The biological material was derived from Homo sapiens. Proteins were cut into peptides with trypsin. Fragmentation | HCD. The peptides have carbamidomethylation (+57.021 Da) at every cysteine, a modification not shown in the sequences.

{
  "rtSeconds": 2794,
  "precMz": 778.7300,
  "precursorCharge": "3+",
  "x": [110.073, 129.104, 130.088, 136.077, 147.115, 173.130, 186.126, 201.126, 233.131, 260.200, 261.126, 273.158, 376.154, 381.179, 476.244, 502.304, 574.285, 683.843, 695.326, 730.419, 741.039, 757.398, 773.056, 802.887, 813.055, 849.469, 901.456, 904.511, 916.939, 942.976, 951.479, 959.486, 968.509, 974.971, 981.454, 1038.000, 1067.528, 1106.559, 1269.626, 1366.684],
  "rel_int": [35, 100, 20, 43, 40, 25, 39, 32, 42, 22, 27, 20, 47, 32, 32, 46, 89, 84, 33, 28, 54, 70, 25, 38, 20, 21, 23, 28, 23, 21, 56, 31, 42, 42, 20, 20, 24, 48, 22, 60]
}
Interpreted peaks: y1 = 147.115, y2 = 260.200, y4 = 502.304, y6 = 730.419, y8 = 959.486, y9 = 1106.559, y10 = 1269.626, y11 = 1366.684, y11++ = 683.843, y15++ = 901.456, y16++ = 974.971, y18++ = 1067.528, y19+++ = 741.039, b2 = 201.126, b9 = 968.509, b14++ = 802.887, b16++ = 916.939, b18++ = 1038.000, y1-H2O = 129.104, y1-NH3 = 130.088, y16-CH4SO++ = 942.976, b9-CH4SO = 904.511, b9-NH3 = 951.479, b9-NH3++ = 476.244, a2 = 173.130, parent-CH4SO+++ = 757.398, parent-NH3+++ = 773.056, internal-GK = 186.126, internal-PY-CO = 233.131, internal-PY = 261.126, internal-SGK = 273.158, imm. H = 110.073, imm. Y = 136.077
Rank 1: ISGKM[+15.9949]ALNHPYFNDLDNQIK
Match confidence: 0.99
Chemical formula: C103H160N28O32S
Monoisotopic mass: 2333.1474 Da
Taxon: Homo sapiens
Precursor neutral mass: 2333.168 Da
Order taken from the database: G3-K4, A6-H9, N13-D14, L15-D16, N17-Q18